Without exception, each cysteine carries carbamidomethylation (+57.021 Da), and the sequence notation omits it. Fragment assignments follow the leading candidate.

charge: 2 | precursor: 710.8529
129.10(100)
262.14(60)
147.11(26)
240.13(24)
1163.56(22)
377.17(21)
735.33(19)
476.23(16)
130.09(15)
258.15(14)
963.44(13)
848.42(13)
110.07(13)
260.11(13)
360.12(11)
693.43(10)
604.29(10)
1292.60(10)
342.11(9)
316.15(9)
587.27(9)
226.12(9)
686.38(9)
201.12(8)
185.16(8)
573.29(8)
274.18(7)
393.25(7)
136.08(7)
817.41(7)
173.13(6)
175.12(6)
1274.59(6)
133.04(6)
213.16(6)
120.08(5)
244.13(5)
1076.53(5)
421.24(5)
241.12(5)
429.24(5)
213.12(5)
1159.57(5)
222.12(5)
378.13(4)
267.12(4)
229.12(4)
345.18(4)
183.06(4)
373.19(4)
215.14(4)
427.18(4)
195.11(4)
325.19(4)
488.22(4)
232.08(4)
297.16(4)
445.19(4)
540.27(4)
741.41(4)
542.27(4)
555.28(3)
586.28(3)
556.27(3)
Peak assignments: 147.11 y1 +K; 262.14 y2 +D; 377.17 y3 +D; 476.23 y4 +V; 604.29 y5 +Q; 735.33 y6 +M; 848.42 y7 +I; 963.44 y8 +D; 1076.53 y9 +L; 1163.56 y10 +S; 1292.60 y11 +E; 258.15 b2 +KE; 345.18 b3 +S; 573.29 b5 +LD; 686.38 b6 +I; 817.41 b7 +M; 1159.57 b10 +QVD; 1274.59 b11 +D; 129.10 y1-18; 130.09 y1-17; 244.13 y2-18; 586.28 y5-18; 587.27 y5-17; 240.13 b2-18; 241.12 b2-17; 555.28 b5-18; 173.13 internal-SL-28; 201.12 internal-SL; 229.12 internal-LD; 260.11 internal-MQ; 316.15 internal-SLD; 373.19 internal-IMQ; 429.24 internal-SLDI; 445.19 internal-ESLD; 488.22 internal-DIMQ
Peptide call: KESLDIMQVDDK
Est. probability: 99%
Mods: none; Monoisotopic mass: 1419.6915 Da; Matched intensity: 74%; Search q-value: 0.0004; Measured neutral mass: 1419.691 Da; Order not fixed by the main ion series: none

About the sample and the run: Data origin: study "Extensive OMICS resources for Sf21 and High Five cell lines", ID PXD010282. Species listed for the study: Spodoptera frugiperda and Trichoplusia ni. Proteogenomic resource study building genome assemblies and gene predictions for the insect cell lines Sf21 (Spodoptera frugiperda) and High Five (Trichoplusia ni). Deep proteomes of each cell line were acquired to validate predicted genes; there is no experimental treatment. Sample details: strain: Sf21; material: cells; extract: tryptic peptides, high pH reversed-phase prefractionated; method: MaxQuant Andromeda peak list, HCD FTMS. enzyme=trypsin. These are deconvoluted peaks, so an ion of higher charge, the precursor included, can appear at its 1+ m/z.